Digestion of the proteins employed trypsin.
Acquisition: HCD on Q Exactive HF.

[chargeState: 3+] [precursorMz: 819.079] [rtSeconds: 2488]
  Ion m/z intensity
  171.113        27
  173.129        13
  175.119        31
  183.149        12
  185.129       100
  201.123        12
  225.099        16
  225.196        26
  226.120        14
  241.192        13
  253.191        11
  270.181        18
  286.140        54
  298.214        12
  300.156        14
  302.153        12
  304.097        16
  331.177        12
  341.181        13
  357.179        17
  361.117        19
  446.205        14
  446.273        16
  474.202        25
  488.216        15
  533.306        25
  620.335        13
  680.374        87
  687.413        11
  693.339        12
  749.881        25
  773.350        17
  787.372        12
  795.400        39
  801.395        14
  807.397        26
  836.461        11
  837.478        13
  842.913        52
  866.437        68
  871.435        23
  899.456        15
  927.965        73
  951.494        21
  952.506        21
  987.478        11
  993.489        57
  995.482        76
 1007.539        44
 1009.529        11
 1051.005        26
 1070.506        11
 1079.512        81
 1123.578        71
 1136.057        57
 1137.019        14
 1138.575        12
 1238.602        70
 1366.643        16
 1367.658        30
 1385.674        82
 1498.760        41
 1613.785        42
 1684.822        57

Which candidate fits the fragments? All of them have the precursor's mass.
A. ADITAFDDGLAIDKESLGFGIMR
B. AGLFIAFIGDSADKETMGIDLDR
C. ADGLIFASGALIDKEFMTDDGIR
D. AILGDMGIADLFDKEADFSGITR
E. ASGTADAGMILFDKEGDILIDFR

AILGDMGIADLFDKEADFSGITR, labeled D. b and y ions that find a matching peak: 3 for A, 1 for B, 3 for C, 25 for D and 1 for E.

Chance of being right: 0.99
Peak assignments: 175.119 [y1+], 446.273 [y4+], 533.306 [y5+], 680.374 [y6+], 795.400 [y7+], 866.437 [y8+], 995.482 [y9+], 1123.578 [y10+], 1238.602 [y11+], 1385.674 [y12+], 693.339 [y12++], 1498.760 [y13+], 749.881 [y13++], 1613.785 [y14+], 807.397 [y14++], 1684.822 [y15+], 842.913 [y15++], 899.456 [y16++], 927.965 [y17++], 993.489 [y18++], 1051.005 [y19++], 1079.512 [y20++], 1136.057 [y21++], 185.129 [b2+], 298.214 [b3+], 1367.658 [y12-H2O+], 1070.506 [y20-H2O++], 171.113 [internal LG], 286.140 [internal LGD], 300.156 [internal IAD], 302.153 [internal MGI], 304.097 [internal GDM], 357.179 [internal GIAD], 361.117 [internal GDMG]